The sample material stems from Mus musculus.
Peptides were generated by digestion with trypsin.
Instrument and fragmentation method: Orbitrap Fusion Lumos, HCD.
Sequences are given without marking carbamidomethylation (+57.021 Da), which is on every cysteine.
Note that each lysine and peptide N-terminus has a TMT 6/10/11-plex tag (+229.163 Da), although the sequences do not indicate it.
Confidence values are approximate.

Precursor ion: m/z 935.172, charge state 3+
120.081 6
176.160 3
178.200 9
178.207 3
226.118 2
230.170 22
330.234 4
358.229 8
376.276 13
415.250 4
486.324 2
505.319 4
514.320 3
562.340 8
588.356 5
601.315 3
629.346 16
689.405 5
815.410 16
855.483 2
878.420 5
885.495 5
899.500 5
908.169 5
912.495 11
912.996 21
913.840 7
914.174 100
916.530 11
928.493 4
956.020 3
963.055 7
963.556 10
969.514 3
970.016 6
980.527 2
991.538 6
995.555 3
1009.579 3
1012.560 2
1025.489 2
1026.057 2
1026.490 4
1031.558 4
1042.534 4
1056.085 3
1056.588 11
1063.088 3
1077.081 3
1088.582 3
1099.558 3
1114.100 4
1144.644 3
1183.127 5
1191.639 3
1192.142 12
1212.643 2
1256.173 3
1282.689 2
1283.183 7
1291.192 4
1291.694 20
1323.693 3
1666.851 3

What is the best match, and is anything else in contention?
1. QGVDADINGLRQVLDNLTM[+15.9949]EK (99%)

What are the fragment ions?
230.17 [cleaved tag] | 330.23 [a(1)] | 358.23 [b(1)] | 376.28 [y(1)] | 415.25 [b(2)] | 486.32 [a(3)] | 505.32 [y(2)] | 514.32 [b(3)] | 588.36 [y(3)-CH4SO] | 629.35 [b(4)] | 689.41 [y(4)-CH4SO] | 815.41 [b(6)] | 912.50 [b(15)^2+] | 913.00 [b(15)^2+ isotope] | 913.84 [parent-CH4SO^3+] | 916.53 [y(6)-CH4SO] | 928.49 [b(7)] | 969.51 [b(16)^2+] | 970.02 [b(16)^2+ isotope] | 980.53 [y(6)] | 1026.06 [b(17)^2+] | 1031.56 [y(7)-CH4SO] | 1042.53 [b(8)] | 1099.56 [b(9)] | 1144.64 [y(8)-CH4SO] | 1212.64 [b(10)]

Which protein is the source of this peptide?
Keratin, type I cytoskeletal 9 (KRT9, P35527, Homo sapiens), residues 251 to 271.

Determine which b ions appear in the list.
b1, b2, b3, b4, b6, b7, b8, b9, b10, b15, b16 and b17.

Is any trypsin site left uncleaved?
Missed sites: 1, after R11.